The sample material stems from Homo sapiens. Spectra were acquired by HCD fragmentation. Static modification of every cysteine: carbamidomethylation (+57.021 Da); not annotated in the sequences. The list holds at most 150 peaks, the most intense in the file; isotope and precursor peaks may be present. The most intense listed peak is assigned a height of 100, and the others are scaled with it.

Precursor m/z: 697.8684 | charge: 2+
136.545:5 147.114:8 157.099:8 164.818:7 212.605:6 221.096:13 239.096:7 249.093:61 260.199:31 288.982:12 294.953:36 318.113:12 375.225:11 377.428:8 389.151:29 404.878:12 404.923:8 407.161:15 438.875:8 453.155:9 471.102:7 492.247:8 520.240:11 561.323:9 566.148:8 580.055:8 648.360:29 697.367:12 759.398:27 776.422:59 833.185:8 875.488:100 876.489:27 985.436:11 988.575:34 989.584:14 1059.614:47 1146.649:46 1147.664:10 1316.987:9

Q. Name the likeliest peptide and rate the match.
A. M(ox)TSALVQSSVDIK [confident, 99%]

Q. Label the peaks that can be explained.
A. [(147.114, "y(1)"), (260.199, "y(2)"), (375.225, "y(3)"), (561.323, "y(5)"), (648.360, "y(6)"), (776.422, "y(7)"), (875.488, "y(8)"), (988.575, "y(9)"), (1059.614, "y(10)"), (1146.649, "y(11)"), (249.093, "b(2)"), (407.161, "b(4)"), (520.240, "b(5)"), (759.398, "y(7)-NH3"), (318.113, "b(3)-H2O"), (389.151, "b(4)-H2O"), (221.096, "a(2)"), (876.489, "y(8) 13C"), (989.584, "y(9) 13C")]